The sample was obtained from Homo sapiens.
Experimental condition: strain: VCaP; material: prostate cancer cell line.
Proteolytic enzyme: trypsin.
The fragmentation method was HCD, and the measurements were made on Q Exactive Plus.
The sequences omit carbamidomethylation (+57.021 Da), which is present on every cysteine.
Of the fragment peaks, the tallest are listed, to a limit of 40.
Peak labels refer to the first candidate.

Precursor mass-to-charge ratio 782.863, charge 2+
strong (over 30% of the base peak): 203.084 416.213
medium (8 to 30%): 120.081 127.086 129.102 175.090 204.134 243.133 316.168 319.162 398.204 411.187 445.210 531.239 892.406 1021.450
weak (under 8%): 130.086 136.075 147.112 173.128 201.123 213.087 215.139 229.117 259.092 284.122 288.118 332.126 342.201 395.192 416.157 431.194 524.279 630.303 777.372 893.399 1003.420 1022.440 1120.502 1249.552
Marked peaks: y1+ +K = 147.112 | y2+ +G = 204.134 | y3+ +N[Deamidated] = 319.162 | y4+ +P = 416.213 | y5+ +D = 531.239 | y6+ +V = 630.303 | y7+ +F = 777.372 | y8+ +D = 892.406 | y9+ +E = 1021.450 | y10+ +V = 1120.502 | y11+ +E = 1249.552 | b2+ +AM = 203.084 | b3+ +I = 316.168 | b4+ +E = 445.210 | y1-H2O+ = 129.102 | y1-NH3+ = 130.086 | y4-H2O+ = 398.204 | y9-H2O+ = 1003.420 | a2+ = 175.090 | internal EV-CO = 201.123 | internal DP = 213.087 | internal IE-CO = 215.139 | internal EV = 229.117 | internal IE = 243.133 | internal IEV = 342.201 | F immonium = 120.081
Putative peptide: AMIEVEDFVDPN[Deamidated]GK 99%
Modifications: deamidation on N12
Intensity explained: 81%
Backbone bonds with an ion: 12 of 13
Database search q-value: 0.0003
Source protein: Golgi-specific brefeldin A-resistance guanine nucleotide exchange factor 1 (GBF1, Q92538)
Residues: 1047-1060
Observed mass: 1563.711 Da
Residues whose order the peaks leave open: A1-M2